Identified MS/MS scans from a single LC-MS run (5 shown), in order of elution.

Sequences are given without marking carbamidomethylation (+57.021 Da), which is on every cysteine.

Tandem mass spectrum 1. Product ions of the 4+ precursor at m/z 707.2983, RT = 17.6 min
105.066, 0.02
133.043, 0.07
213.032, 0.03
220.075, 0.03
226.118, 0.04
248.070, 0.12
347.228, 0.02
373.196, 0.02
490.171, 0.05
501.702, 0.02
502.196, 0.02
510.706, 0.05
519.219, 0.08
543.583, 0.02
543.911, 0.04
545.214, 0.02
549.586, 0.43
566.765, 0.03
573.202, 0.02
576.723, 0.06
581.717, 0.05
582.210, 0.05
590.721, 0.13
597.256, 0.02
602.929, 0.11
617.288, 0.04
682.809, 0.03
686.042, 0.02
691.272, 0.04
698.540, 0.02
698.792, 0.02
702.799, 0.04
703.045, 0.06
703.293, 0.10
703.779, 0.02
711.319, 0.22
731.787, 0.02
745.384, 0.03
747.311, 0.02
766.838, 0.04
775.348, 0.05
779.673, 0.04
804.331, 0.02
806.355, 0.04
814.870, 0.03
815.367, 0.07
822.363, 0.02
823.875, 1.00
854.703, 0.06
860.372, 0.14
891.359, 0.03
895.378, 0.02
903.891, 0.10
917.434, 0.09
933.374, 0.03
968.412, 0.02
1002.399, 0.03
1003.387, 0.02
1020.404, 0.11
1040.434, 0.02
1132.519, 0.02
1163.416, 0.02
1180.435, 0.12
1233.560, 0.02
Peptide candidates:
#1 SCNQKEGSECPQGMTSQGDSSSHSLK (firm, 99%)
Modifications: only the fixed ones; Bond coverage: 16 of 25
Fragment assignments:
105.066, 0.02 (?)
133.043, 0.07 (C(cam) immonium)
213.032, 0.03 (?)
220.075, 0.03 (a2)
226.118, 0.04 (internal-PQ)
248.070, 0.12 (b2)
347.228, 0.02 (y3)
373.196, 0.02 (y7++)
490.171, 0.05 (b4)
501.702, 0.02 (b9-H2O++)
502.196, 0.02 (b9-NH3++)
510.706, 0.05 (b9++)
519.219, 0.08 (?)
543.583, 0.02 (?)
543.911, 0.04 (?)
545.214, 0.02 (?)
549.586, 0.43 (y16+++)
566.765, 0.03 (y11++)
573.202, 0.02 (?)
576.723, 0.06 (?)
581.717, 0.05 (b10-H2O++)
582.210, 0.05 (b10-NH3++)
590.721, 0.13 (b10++)
597.256, 0.02 (?)
602.929, 0.11 (y17+++)
617.288, 0.04 (y12++)
682.809, 0.03 (y13++)
686.042, 0.02 (?)
691.272, 0.04 (?)
698.540, 0.02 (?)
698.792, 0.02 (?)
702.799, 0.04 (p-H2O++++)
703.045, 0.06 (p-NH3++++)
703.293, 0.10 (p-NH3++++ 13C)
703.779, 0.02 (?)
711.319, 0.22 (y14++)
731.787, 0.02 (b13++)
745.384, 0.03 (y7)
747.311, 0.02 (b6)
766.838, 0.04 (y15-NH3++)
775.348, 0.05 (y15++)
779.673, 0.04 (y22+++)
804.331, 0.02 (b7)
806.355, 0.04 (?)
814.870, 0.03 (y16-H2O++)
815.367, 0.07 (y16-NH3++)
822.363, 0.02 (y23+++)
823.875, 1.00 (y16++)
854.703, 0.06 (?)
860.372, 0.14 (y24+++)
891.359, 0.03 (b8)
895.378, 0.02 (y17-NH3++)
903.891, 0.10 (y17++)
917.434, 0.09 (y9)
933.374, 0.03 (?)
968.412, 0.02 (y18++)
1002.399, 0.03 (b9-H2O)
1003.387, 0.02 (b9-NH3)
1020.404, 0.11 (b9)
1040.434, 0.02 (y20++)
1132.519, 0.02 (y11)
1163.416, 0.02 (b10-NH3)
1180.435, 0.12 (b10)
1233.560, 0.02 (y12)

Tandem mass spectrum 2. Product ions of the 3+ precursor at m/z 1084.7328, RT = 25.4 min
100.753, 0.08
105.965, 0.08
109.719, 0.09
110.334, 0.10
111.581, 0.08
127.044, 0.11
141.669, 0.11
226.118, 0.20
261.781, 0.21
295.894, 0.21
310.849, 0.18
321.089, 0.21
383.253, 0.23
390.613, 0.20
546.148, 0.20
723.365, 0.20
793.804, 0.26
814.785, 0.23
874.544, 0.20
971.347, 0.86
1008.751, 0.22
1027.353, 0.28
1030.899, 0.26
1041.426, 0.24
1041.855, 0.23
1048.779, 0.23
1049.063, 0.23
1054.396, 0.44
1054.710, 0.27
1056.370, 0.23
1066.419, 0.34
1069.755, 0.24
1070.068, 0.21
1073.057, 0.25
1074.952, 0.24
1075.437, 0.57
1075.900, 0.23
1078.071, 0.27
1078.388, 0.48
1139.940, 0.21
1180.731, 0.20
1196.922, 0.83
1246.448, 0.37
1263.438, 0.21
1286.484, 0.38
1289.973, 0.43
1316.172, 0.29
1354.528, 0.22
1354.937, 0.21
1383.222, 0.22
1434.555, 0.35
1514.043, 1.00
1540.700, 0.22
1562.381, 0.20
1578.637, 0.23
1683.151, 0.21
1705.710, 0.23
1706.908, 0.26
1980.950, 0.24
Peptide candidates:
#1 PQCCQSVCYQPTCCHPSCCISSCCR (good, 90%)
Modifications: only the fixed ones; Bond coverage: 6 of 24
Fragment assignments:
100.753, 0.08 (?)
105.965, 0.08 (?)
109.719, 0.09 (?)
110.334, 0.10 (?)
111.581, 0.08 (?)
127.044, 0.11 (?)
141.669, 0.11 (?)
226.118, 0.20 (b2)
261.781, 0.21 (?)
295.894, 0.21 (?)
310.849, 0.18 (?)
321.089, 0.21 (?)
383.253, 0.23 (?)
390.613, 0.20 (?)
546.148, 0.20 (?)
723.365, 0.20 (?)
793.804, 0.26 (?)
814.785, 0.23 (?)
874.544, 0.20 (?)
971.347, 0.86 (y15++)
1008.751, 0.22 (?)
1027.353, 0.28 (?)
1030.899, 0.26 (?)
1041.426, 0.24 (?)
1041.855, 0.23 (?)
1048.779, 0.23 (?)
1049.063, 0.23 (?)
1054.396, 0.44 (?)
1054.710, 0.27 (?)
1056.370, 0.23 (?)
1066.419, 0.34 (?)
1069.755, 0.24 (?)
1070.068, 0.21 (?)
1073.057, 0.25 (?)
1074.952, 0.24 (?)
1075.437, 0.57 (?)
1075.900, 0.23 (b17++)
1078.071, 0.27 (?)
1078.388, 0.48 (?)
1139.940, 0.21 (?)
1180.731, 0.20 (?)
1196.922, 0.83 (y18++)
1246.448, 0.37 (y19++)
1263.438, 0.21 (?)
1286.484, 0.38 (?)
1289.973, 0.43 (y20++)
1316.172, 0.29 (?)
1354.528, 0.22 (?)
1354.937, 0.21 (?)
1383.222, 0.22 (?)
1434.555, 0.35 (?)
1514.043, 1.00 (y23++)
1540.700, 0.22 (?)
1562.381, 0.20 (?)
1578.637, 0.23 (?)
1683.151, 0.21 (?)
1705.710, 0.23 (?)
1706.908, 0.26 (?)
1980.950, 0.24 (?)

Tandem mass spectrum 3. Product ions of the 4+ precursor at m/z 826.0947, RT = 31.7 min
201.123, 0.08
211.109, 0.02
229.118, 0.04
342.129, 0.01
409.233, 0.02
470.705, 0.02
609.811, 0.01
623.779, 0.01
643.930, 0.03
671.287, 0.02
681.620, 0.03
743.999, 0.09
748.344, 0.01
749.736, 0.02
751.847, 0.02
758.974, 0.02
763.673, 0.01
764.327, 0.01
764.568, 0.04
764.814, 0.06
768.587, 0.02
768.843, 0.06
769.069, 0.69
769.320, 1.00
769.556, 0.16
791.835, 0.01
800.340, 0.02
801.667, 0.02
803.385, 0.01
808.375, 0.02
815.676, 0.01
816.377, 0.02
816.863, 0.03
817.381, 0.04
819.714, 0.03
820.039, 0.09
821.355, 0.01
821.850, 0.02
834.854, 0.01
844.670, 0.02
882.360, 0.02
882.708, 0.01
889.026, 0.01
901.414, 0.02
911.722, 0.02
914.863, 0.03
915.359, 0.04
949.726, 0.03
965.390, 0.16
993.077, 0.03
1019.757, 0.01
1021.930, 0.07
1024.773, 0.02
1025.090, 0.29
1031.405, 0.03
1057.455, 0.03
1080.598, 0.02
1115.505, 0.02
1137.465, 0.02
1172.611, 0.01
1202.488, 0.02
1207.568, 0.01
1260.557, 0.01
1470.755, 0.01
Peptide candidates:
#1 EVPEDSLEECAITCSNSHGPYDCNQPHR (good, 90%)
Modifications: only the fixed ones; Bond coverage: 12 of 27
Fragment assignments:
201.123, 0.08 (a2)
211.109, 0.02 (b2-H2O)
229.118, 0.04 (b2)
342.129, 0.01 (internal-PED)
409.233, 0.02 (y3)
470.705, 0.02 (?)
609.811, 0.01 (?)
623.779, 0.01 (?)
643.930, 0.03 (y16+++)
671.287, 0.02 (internal-PEDSLE)
681.620, 0.03 (y17+++)
743.999, 0.09 (?)
748.344, 0.01 (?)
749.736, 0.02 (?)
751.847, 0.02 (?)
758.974, 0.02 (?)
763.673, 0.01 (?)
764.327, 0.01 (?)
764.568, 0.04 (?)
764.814, 0.06 (?)
768.587, 0.02 (?)
768.843, 0.06 (?)
769.069, 0.69 (y26++++)
769.320, 1.00 (y26++++ 13C)
769.556, 0.16 (?)
791.835, 0.01 (?)
800.340, 0.02 (?)
801.667, 0.02 (y20+++)
803.385, 0.01 (?)
808.375, 0.02 (?)
815.676, 0.01 (?)
816.377, 0.02 (?)
816.863, 0.03 (?)
817.381, 0.04 (?)
819.714, 0.03 (?)
820.039, 0.09 (?)
821.355, 0.01 (?)
821.850, 0.02 (p-NH3++++)
834.854, 0.01 (y14++)
844.670, 0.02 (y21+++)
882.360, 0.02 (y22+++)
882.708, 0.01 (?)
889.026, 0.01 (?)
901.414, 0.02 (?)
911.722, 0.02 (?)
914.863, 0.03 (y15++)
915.359, 0.04 (y15++ 13C)
949.726, 0.03 (y24+++)
965.390, 0.16 (y16++)
993.077, 0.03 (?)
1019.757, 0.01 (?)
1021.930, 0.07 (y17++)
1024.773, 0.02 (?)
1025.090, 0.29 (y26+++)
1031.405, 0.03 (?)
1057.455, 0.03 (y18++)
1080.598, 0.02 (?)
1115.505, 0.02 (?)
1137.465, 0.02 (y19++)
1172.611, 0.01 (?)
1202.488, 0.02 (?)
1207.568, 0.01 (?)
1260.557, 0.01 (?)
1470.755, 0.01 (?)

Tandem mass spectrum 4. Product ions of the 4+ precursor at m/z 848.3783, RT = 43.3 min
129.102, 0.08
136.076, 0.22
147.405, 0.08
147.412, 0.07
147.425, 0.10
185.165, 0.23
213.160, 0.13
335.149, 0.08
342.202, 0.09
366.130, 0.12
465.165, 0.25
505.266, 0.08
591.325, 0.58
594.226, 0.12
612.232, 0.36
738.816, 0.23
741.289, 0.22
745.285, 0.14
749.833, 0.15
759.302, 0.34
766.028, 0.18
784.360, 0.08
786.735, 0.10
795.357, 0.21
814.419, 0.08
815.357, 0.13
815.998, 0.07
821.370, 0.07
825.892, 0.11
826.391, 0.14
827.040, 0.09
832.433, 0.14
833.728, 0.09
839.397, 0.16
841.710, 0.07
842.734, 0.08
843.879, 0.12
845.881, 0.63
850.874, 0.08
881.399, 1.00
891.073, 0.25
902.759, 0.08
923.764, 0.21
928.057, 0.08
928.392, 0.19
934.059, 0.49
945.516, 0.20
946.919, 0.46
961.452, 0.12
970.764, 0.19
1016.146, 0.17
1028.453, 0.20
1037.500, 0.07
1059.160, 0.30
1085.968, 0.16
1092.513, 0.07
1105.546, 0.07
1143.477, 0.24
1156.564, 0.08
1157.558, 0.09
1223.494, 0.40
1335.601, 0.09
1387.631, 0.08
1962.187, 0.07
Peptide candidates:
#1 TRYGIPGSICDDYMATLCCPHCTLCQIK (good, 90%)
Modifications: only the fixed ones; Bond coverage: 12 of 27
Fragment assignments:
129.102, 0.08 (y1-H2O)
136.076, 0.22 (Y immonium)
147.405, 0.08 (?)
147.412, 0.07 (?)
147.425, 0.10 (?)
185.165, 0.23 (?)
213.160, 0.13 (?)
335.149, 0.08 (?)
342.202, 0.09 (?)
366.130, 0.12 (?)
465.165, 0.25 (?)
505.266, 0.08 (?)
591.325, 0.58 (b5)
594.226, 0.12 (?)
612.232, 0.36 (?)
738.816, 0.23 (y11++)
741.289, 0.22 (?)
745.285, 0.14 (?)
749.833, 0.15 (b13++)
759.302, 0.34 (?)
766.028, 0.18 (?)
784.360, 0.08 (?)
786.735, 0.10 (?)
795.357, 0.21 (y12++)
814.419, 0.08 (b8-H2O)
815.357, 0.13 (b14++)
815.998, 0.07 (y19+++)
821.370, 0.07 (?)
825.892, 0.11 (?)
826.391, 0.14 (?)
827.040, 0.09 (?)
832.433, 0.14 (b8)
833.728, 0.09 (?)
839.397, 0.16 (?)
841.710, 0.07 (?)
842.734, 0.08 (?)
843.879, 0.12 (p-H2O++++)
845.881, 0.63 (y13++)
850.874, 0.08 (b15++)
881.399, 1.00 (y14++)
891.073, 0.25 (?)
902.759, 0.08 (?)
923.764, 0.21 (?)
928.057, 0.08 (?)
928.392, 0.19 (?)
934.059, 0.49 (y23+++)
945.516, 0.20 (b9)
946.919, 0.46 (y15++)
961.452, 0.12 (?)
970.764, 0.19 (?)
1016.146, 0.17 (?)
1028.453, 0.20 (y16++)
1037.500, 0.07 (?)
1059.160, 0.30 (?)
1085.968, 0.16 (y17++)
1092.513, 0.07 (?)
1105.546, 0.07 (b10)
1143.477, 0.24 (y18++)
1156.564, 0.08 (y9)
1157.558, 0.09 (y9 13C)
1223.494, 0.40 (y19++)
1335.601, 0.09 (b12)
1387.631, 0.08 (?)
1962.187, 0.07 (?)

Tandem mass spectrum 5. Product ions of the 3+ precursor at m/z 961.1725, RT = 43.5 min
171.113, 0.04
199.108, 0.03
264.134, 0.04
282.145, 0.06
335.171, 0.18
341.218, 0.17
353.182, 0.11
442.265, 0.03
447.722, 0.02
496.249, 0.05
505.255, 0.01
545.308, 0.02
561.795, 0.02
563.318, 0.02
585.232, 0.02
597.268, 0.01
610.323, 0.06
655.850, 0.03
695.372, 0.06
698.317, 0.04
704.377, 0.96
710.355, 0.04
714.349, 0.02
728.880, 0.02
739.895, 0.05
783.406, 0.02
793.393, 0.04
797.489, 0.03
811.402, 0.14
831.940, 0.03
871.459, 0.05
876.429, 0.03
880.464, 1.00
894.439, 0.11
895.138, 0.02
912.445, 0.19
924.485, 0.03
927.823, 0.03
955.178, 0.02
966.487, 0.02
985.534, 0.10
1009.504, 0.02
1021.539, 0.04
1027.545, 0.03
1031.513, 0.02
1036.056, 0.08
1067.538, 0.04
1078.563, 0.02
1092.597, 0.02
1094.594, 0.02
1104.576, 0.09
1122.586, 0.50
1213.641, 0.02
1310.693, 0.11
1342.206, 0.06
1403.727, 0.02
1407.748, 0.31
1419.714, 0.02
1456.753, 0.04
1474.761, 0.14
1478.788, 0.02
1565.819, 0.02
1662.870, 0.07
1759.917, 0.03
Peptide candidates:
#1 TPPECLLTPLPPSAPPSVDDNLKTPPK (good, 90%)
#2 PTPECLLTPLPPSAPPSVDDNLKTPPK (speculative, 10%)
Modifications: only the fixed ones; Bond coverage: 17 of 26
Fragment assignments (first sequence):
171.113, 0.04 (y3++)
199.108, 0.03 (b2)
264.134, 0.04 (internal-PPS-H2O)
282.145, 0.06 (internal-PPS)
335.171, 0.18 (?)
341.218, 0.17 (y3)
353.182, 0.11 (internal-PPSA)
442.265, 0.03 (y4)
447.722, 0.02 (?)
496.249, 0.05 (?)
505.255, 0.01 (?)
545.308, 0.02 (?)
561.795, 0.02 (?)
563.318, 0.02 (internal-PLPPSA)
585.232, 0.02 (b5)
597.268, 0.01 (internal-PPECL)
610.323, 0.06 (?)
655.850, 0.03 (y12++)
695.372, 0.06 (y13-H2O++)
698.317, 0.04 (b6)
704.377, 0.96 (y13++)
710.355, 0.04 (internal-PPECLL)
714.349, 0.02 (internal-PECLLT)
728.880, 0.02 (?)
739.895, 0.05 (y14++)
783.406, 0.02 (y15++)
793.393, 0.04 (b7-H2O)
797.489, 0.03 (y7)
811.402, 0.14 (b7)
831.940, 0.03 (y16++)
871.459, 0.05 (y17-H2O++)
876.429, 0.03 (?)
880.464, 1.00 (y17++)
894.439, 0.11 (b8-H2O)
895.138, 0.02 (y25+++)
912.445, 0.19 (b8)
924.485, 0.03 (?)
927.823, 0.03 (?)
955.178, 0.02 (?)
966.487, 0.02 (?)
985.534, 0.10 (y19++)
1009.504, 0.02 (b9)
1021.539, 0.04 (?)
1027.545, 0.03 (y9)
1031.513, 0.02 (?)
1036.056, 0.08 (y20++)
1067.538, 0.04 (?)
1078.563, 0.02 (?)
1092.597, 0.02 (y21++)
1094.594, 0.02 (a10)
1104.576, 0.09 (b10-H2O)
1122.586, 0.50 (b10)
1213.641, 0.02 (y11)
1310.693, 0.11 (y12)
1342.206, 0.06 (y25++)
1403.727, 0.02 (b13)
1407.748, 0.31 (y13)
1419.714, 0.02 (?)
1456.753, 0.04 (b14-H2O)
1474.761, 0.14 (b14)
1478.788, 0.02 (y14)
1565.819, 0.02 (y15)
1662.870, 0.07 (y16)
1759.917, 0.03 (y17)

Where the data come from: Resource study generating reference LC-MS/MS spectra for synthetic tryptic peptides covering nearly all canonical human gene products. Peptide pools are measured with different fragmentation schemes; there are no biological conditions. The sample: run type: standard. Method used for fragmentation: HCD. Origin: chemical peptide synthesis.